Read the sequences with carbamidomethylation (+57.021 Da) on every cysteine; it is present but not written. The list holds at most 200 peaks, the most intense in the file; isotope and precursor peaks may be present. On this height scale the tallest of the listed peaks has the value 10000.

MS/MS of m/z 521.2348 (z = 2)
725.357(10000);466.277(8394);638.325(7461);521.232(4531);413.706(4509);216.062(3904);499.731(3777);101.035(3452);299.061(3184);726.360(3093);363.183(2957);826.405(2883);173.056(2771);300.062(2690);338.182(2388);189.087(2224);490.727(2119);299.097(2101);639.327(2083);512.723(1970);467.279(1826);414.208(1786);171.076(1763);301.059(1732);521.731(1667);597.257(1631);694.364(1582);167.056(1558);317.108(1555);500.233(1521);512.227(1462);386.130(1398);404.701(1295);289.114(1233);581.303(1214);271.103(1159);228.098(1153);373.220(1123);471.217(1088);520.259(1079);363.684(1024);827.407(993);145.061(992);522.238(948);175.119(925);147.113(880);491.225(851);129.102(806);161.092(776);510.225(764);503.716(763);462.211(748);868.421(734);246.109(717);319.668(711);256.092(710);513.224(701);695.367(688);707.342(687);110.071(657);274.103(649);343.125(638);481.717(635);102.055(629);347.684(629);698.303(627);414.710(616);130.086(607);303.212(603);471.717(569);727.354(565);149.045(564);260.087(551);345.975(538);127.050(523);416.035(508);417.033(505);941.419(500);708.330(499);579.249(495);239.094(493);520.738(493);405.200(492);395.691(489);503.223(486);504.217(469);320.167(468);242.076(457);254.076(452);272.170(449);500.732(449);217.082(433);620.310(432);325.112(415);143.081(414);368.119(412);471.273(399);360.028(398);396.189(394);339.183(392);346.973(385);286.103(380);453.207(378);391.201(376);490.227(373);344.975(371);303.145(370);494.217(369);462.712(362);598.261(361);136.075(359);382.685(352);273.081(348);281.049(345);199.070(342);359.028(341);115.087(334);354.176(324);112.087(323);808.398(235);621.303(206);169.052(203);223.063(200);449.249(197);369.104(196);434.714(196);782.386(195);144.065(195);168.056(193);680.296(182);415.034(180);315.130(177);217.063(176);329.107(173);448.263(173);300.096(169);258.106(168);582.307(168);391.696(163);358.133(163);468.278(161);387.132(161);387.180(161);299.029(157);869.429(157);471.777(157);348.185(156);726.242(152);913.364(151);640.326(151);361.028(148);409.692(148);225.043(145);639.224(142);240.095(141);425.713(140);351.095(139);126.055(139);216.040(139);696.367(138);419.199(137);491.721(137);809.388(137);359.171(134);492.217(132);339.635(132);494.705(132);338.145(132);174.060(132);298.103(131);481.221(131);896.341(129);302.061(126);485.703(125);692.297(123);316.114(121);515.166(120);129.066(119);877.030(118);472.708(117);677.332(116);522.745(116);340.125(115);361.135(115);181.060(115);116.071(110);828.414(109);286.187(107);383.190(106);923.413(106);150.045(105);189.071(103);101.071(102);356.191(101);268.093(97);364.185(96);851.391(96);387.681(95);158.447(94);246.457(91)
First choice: (+43.01)-GDTSGDYRK [0.99]
Elemental formula: C41H64N14O18; Monoisotopic mass: 1040.4523 Da; Precursor neutral mass: 1040.455 Da
Annotation: 725.357 [y6+], 466.277 [y3+], 638.325 [y5+], 521.232 [precursor++], 413.706 [y7++], 216.062 [b2+], 101.035 [b1+], 726.360 [y6+ 13C], 363.183 [y6++], 826.405 [y7+], 173.056 [int. GD], 189.087 [int. TS], 299.097 [b3-H2O+], 639.327 [y5+ 13C], 512.723 [precursor-NH3++], 467.279 [y3+ 13C], 414.208 [y7++ 13C], 171.076 [int. TS-H2O], 521.731 [precursor++ 13C], 317.108 [b3+], 512.227 [precursor-H2O++], 386.130 [b4-H2O+], 404.701 [y7-H2O++], 289.114 [a3+], 581.303 [y4+], 228.098 [int. TSG-H2O], 471.217 [y8++], 363.684 [y6++ 13C], 827.407 [y7+ 13C], 145.061 [int. SG], 147.113 [y1+], 129.102 [y1-H2O+], 161.092 [int. TS-CO], 462.211 [y8-H2O++], 246.109 [int. TSG], 319.668 [y5++], 513.224 [precursor-NH3++ 13C], 707.342 [y6-H2O+], 414.710 [y7++ 13C2], 130.086 [y1-NH3+], 303.212 [y2+], 471.717 [y8++ 13C], 260.087 [int. SGD], 127.050 [int. SG-H2O], 708.330 [y6-NH3+], 405.200 [y7-H2O++ 13C], 320.167 [y5++ 13C], 242.076 [int. SGD-H2O], 217.082 [int. DT], 620.310 [y5-H2O+], 462.712 [y8-H2O++ 13C], 136.075 [immonium Y], 199.070 [int. DT-H2O], 354.176 [y6-H2O++], 112.087 [immonium R-NH3], 808.398 [y7-H2O+], 621.303 [y5-NH3+], 449.249 [y3-NH3+], 217.063 [b2+ 13C], 448.263 [y3-H2O+], 582.307 [y4+ 13C], 468.278 [y3+ 13C2], 387.132 [b4-H2O+ 13C], 640.326 [y5+ 13C2], 492.217 [int. GDYR], 174.060 [int. GD 13C], 361.135 [int. DTSG], 828.414 [y7+ 13C2], 286.187 [y2-NH3+], 923.413 [y8-H2O+], 364.185 [y6++ 13C2]

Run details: The sample was prepared from Homo sapiens. Recorded for this sample: material: cell line; strain: SNU119. Which fragmentation method? HCD.